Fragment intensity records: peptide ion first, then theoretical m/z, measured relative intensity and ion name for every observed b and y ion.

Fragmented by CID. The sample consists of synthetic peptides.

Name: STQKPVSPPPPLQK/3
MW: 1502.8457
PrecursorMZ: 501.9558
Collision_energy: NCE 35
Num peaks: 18
189.09 4 b(2)
340.21 4 y(6)^2
364.70 5 b(7)^2
388.74 100 y(7)^2
413.23 16 b(8)^2
432.25 12 y(8)^2
445.24 2 b(4)
461.75 7 b(9)^2
481.79 2 y(9)^2
485.31 4 y(4)
530.31 1 y(10)^2
582.36 15 y(5)
594.36 8 y(11)^2
641.36 7 b(6)
658.39 25 y(12)^2
679.41 31 y(6)
728.39 44 b(7)
776.47 10 y(7)

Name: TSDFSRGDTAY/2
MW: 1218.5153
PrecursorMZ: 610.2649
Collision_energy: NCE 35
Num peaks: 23
182.08 17 y(1)
189.09 5 b(2)
253.12 17 y(2)
304.11 11 b(3)
354.17 7 y(3)
433.69 4 b(8)^2
451.18 7 b(4)
469.19 5 y(4)
484.21 13 b(9)^2
516.23 7 y(9)^2
519.73 100 b(10)^2
526.21 3 y(5)
538.21 3 b(5)
559.74 4 y(10)^2
682.32 9 y(6)
694.32 15 b(6)
751.34 4 b(7)
769.35 27 y(7)
866.36 28 b(8)
916.42 17 y(8)
967.41 37 b(9)
1031.44 31 y(9)
1038.45 91 b(10)

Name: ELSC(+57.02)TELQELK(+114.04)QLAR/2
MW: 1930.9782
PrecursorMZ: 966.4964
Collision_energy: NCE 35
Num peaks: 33
359.24 15 y(3)
486.29 3 y(7)^2
487.30 46 y(4)
490.20 4 b(4)
550.31 1 y(8)^2
591.24 6 b(5)
606.86 4 y(9)^2
671.38 2 y(10)^2
720.29 9 b(6)
721.90 8 y(11)^2
723.35 1 b(11)^2
729.44 66 y(5)
787.38 2 b(12)^2
801.92 100 y(12)^2
833.37 13 b(7)
842.52 50 y(6)
843.92 15 b(13)^2
845.43 37 y(13)^2
879.44 4 b(14)^2
901.98 27 y(14)^2
971.56 23 y(7)
1090.47 13 b(9)
1099.62 50 y(8)
1203.56 21 b(10)
1212.71 42 y(9)
1341.75 17 y(10)
1442.80 14 y(11)
1445.69 18 b(11)
1573.75 8 b(12)
1602.83 5 y(12)
1686.84 8 b(13)
1689.86 3 y(13)
1757.87 19 b(14)

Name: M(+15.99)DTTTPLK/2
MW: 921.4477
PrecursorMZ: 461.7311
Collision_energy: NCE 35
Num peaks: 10
147.11 9 y(1)
260.20 4 y(2)
263.07 87 b(2)
357.25 100 y(3)
364.12 18 b(3)
559.34 49 y(5)
566.21 16 b(5)
660.39 87 y(6)
775.42 18 y(7)
776.35 18 b(7)

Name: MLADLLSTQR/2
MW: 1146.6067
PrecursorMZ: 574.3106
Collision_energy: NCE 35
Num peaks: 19
175.12 2 y(1)
245.13 21 b(2)
303.18 8 y(2)
316.17 11 b(3)
404.23 22 y(3)
431.20 16 b(4)
452.25 4 y(8)^2
491.26 100 y(4)
508.79 5 y(9)^2
544.28 39 b(5)
604.34 63 y(5)
657.36 63 b(6)
717.43 21 y(6)
744.40 14 b(7)
832.45 28 y(7)
845.44 3 b(8)
903.49 84 y(8)
973.50 5 b(9)
1016.57 5 y(9)

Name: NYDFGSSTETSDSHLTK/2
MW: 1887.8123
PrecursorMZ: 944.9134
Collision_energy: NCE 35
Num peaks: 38
278.11 11 b(2)
361.24 10 y(3)
393.14 30 b(3)
444.72 2 y(8)^2
498.30 11 y(4)
540.21 12 b(4)
585.34 42 y(5)
597.23 10 b(5)
603.29 5 y(11)^2
646.80 2 y(12)^2
675.31 10 y(13)^2
684.26 18 b(6)
700.36 26 y(6)
748.85 79 y(14)^2
764.79 1 b(14)^2
771.29 12 b(7)
787.39 47 y(7)
806.36 94 y(15)^2
821.34 3 b(15)^2
871.86 10 b(16)^2
872.34 14 b(8)
887.89 12 y(16)^2
888.44 93 y(8)
1001.38 19 b(9)
1017.48 50 y(9)
1102.43 9 b(10)
1118.53 58 y(10)
1189.46 5 b(11)
1205.56 68 y(11)
1292.60 35 y(12)
1304.49 20 b(12)
1349.62 100 y(13)
1391.52 3 b(13)
1496.69 38 y(14)
1528.58 11 b(14)
1611.71 15 y(15)
1641.67 16 b(15)
1742.71 6 b(16)

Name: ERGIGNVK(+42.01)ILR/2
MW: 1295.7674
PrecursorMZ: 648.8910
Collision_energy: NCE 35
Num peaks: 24
286.15 6 b(2)
288.20 3 y(2)
314.16 18 b(6)^2
343.17 1 b(3)
392.76 2 y(6)^2
401.29 5 y(3)
421.27 1 y(7)^2
448.75 2 b(8)^2
456.26 2 b(4)
505.29 2 b(9)^2
506.32 1 y(9)^2
571.39 8 y(4)
584.37 100 y(10)^2
627.32 4 b(6)
670.46 5 y(5)
726.39 3 b(7)
784.50 5 y(6)
841.53 19 y(7)
896.49 7 b(8)
954.61 3 y(8)
1009.58 8 b(9)
1011.63 25 y(9)
1122.66 13 b(10)
1167.73 11 y(10)

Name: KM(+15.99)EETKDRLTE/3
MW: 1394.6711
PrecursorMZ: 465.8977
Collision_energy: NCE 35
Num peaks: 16
148.06 3 y(1)
249.11 2 y(2)
381.21 5 y(6)^2
382.19 2 b(6)^2
405.18 4 b(3)
431.74 100 y(7)^2
496.26 3 y(8)^2
518.29 9 y(4)
534.22 14 b(4)
560.78 6 y(9)^2
574.29 3 b(9)^2
624.82 15 b(10)^2
633.32 26 y(5)
634.30 51 y(10)^2
635.27 10 b(5)
761.42 2 y(6)

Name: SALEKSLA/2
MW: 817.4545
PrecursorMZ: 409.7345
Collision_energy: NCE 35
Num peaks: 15
159.08 30 b(2)
203.14 2 y(2)
272.16 17 b(3)
290.17 1 y(3)
330.70 70 y(6)^2
365.21 7 b(7)^2
366.22 3 y(7)^2
401.20 15 b(4)
418.27 11 y(4)
529.30 3 b(5)
547.31 46 y(5)
616.33 5 b(6)
660.39 100 y(6)
729.41 24 b(7)
731.43 1 y(7)

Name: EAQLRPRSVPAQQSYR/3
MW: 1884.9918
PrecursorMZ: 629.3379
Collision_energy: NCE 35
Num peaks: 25
329.15 6 b(3)
338.18 6 y(2)
425.21 50 y(3)
426.25 21 b(7)^2
469.76 21 b(8)^2
519.30 12 b(9)^2
553.27 18 y(4)
596.32 3 y(10)^2
598.33 21 b(5)
603.34 24 b(11)^2
644.84 94 y(11)^2
667.37 26 b(12)^2
681.33 26 y(5)
722.89 9 y(12)^2
731.40 26 b(13)^2
752.37 35 y(6)
774.92 44 b(14)^2
779.43 6 y(13)^2
843.46 21 y(14)^2
849.42 100 y(7)
851.48 12 b(7)
856.45 71 b(15)^2
878.98 6 y(15)^2
948.49 15 y(8)
1035.52 15 y(9)

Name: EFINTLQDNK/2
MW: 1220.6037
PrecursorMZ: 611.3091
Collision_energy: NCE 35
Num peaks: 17
261.16 21 y(2)
277.12 21 b(2)
359.69 11 y(6)^2
376.18 54 y(3)
390.20 14 b(3)
416.71 4 y(7)^2
473.25 21 y(8)^2
504.24 93 y(4)
546.79 18 y(9)^2
605.29 4 b(5)
617.33 21 y(5)
718.37 64 y(6)
832.42 100 y(7)
846.44 14 b(7)
945.50 36 y(8)
961.46 14 b(8)
1075.51 11 b(9)

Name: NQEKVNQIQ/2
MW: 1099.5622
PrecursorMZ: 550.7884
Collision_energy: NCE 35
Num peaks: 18
243.11 21 b(2)
260.16 28 y(2)
357.18 2 b(6)^2
372.15 14 b(3)
388.22 6 y(3)
421.21 28 b(7)^2
429.74 3 y(7)^2
477.75 46 b(8)^2
493.77 15 y(8)^2
500.25 9 b(4)
502.26 22 y(4)
599.31 22 b(5)
601.33 10 y(5)
713.36 13 b(6)
729.43 19 y(6)
841.42 46 b(7)
858.47 38 y(7)
954.50 100 b(8)

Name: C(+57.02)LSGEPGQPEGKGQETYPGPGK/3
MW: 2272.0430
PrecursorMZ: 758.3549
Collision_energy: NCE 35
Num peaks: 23
274.12 5 b(2)
361.15 4 b(3)
455.26 5 y(5)
547.22 7 b(5)
609.81 5 y(12)^2
618.32 1 y(6)
644.27 1 b(6)
649.30 1 b(13)^2
701.29 2 b(7)
713.33 3 b(14)^2
719.37 3 y(7)
722.86 26 y(14)^2
777.85 2 b(15)^2
786.89 1 y(15)^2
815.40 2 y(16)^2
829.35 6 b(8)
848.41 1 y(8)
863.92 82 y(17)^2
909.90 3 b(17)^2
928.44 3 y(18)^2
956.96 24 y(19)^2
1000.47 100 y(20)^2
1033.49 3 y(10)